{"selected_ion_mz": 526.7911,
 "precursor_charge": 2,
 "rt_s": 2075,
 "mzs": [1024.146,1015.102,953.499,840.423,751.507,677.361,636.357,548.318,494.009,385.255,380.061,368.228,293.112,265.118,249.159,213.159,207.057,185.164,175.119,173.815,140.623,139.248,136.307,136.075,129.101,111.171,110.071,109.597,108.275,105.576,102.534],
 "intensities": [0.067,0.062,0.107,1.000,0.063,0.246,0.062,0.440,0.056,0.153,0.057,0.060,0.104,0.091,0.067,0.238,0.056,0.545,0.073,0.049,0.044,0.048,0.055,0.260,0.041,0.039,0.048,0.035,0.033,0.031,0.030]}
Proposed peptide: VLYEYPIR
ID confidence: confident
Formula: C51H77N11O13
Monoisotopic mass: 1051.5702 Da
Precursor error: -2.5 ppm
Explained intensity: 78%
Bond coverage: 6 of 7
Organism: Flavobacterium johnsoniae
Observed mass: 1051.568 Da
Marked peaks:
- y1, 175.119
- y3, 385.255
- y4, 548.318
- y5, 677.361
- y6, 840.423
- y7, 953.499
- b2, 213.159
- y3-NH3, 368.228
- a2, 185.164
- internal YE-CO, 265.118
- internal YE, 293.112
- imm. Y, 136.075

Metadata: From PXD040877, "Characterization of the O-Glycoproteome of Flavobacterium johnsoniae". Origin (species): Flavobacterium johnsoniae UW101. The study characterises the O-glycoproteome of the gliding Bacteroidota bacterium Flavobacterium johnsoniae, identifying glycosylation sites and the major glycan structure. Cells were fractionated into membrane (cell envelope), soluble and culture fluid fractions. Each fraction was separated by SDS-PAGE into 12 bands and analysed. The sample: strain: UW101; extract: SDS-PAGE gel bands, trypsin digest. Digested with trypsin. Tandem mass spectra were obtained on Orbitrap Fusion Lumos.